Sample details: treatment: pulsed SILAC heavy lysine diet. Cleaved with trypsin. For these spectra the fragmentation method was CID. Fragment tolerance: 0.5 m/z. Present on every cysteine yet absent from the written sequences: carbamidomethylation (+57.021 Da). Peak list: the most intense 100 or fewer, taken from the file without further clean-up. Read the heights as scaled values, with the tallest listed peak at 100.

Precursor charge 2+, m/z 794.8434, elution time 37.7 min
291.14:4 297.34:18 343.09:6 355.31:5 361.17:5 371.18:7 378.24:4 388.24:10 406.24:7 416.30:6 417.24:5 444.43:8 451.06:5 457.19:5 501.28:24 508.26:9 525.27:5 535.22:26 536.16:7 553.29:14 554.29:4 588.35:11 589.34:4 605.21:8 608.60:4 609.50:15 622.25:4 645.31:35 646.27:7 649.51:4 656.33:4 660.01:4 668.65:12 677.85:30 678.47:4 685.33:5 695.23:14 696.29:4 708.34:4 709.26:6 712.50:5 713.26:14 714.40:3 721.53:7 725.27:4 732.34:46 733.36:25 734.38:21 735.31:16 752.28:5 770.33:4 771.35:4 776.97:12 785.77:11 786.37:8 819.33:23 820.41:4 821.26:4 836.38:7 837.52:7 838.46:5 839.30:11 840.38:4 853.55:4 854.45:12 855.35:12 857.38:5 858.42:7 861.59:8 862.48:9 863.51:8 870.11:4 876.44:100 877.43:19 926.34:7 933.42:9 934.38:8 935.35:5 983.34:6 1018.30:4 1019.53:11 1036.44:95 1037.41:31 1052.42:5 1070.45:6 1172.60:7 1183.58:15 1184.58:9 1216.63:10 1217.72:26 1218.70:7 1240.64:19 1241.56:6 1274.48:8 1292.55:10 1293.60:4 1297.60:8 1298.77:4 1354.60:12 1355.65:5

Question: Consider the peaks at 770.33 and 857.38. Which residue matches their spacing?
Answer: The interval measures 87.05 and matches serine (S), residue mass 87.03.

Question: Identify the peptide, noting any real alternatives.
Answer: FSGGGFCGSSGSGFGSK[Label:13C(6)]
Confidence in the match: near certain, 99%
Close rivals: none found

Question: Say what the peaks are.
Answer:
297.34,y3
501.28,y5
588.35,y6
645.31,y7
732.34,y8
819.33,y9
876.44,y10
1036.44,y11
1183.58,y12
1240.64,y13
1297.60,y14
1354.60,y15
677.85,y15++
406.24,b5
553.29,b6
713.26,b7
770.33,b8
857.38,b9
1292.55,b14
858.42,y10-H2O
1019.53,y11-NH3
388.24,b5-H2O
535.22,b6-H2O
695.23,b7-H2O
752.28,b8-H2O
839.30,b9-H2O
926.34,b10-H2O
983.34,b11-H2O
1070.45,b12-H2O
1274.48,b14-H2O
378.24,a5
525.27,a6
685.33,a7
785.77,prec-H2O++
536.16,b6-H2O iso1
554.29,b6 iso1
589.34,y6 iso1
646.27,y7 iso1
733.36,y8 iso1
820.41,y9 iso1
840.38,b9-H2O iso1
877.43,y10 iso1
1037.41,y11 iso1
1184.58,y12 iso1
1241.56,y13 iso1
1293.60,b14 iso1
1298.77,y14 iso1
1355.65,y15 iso1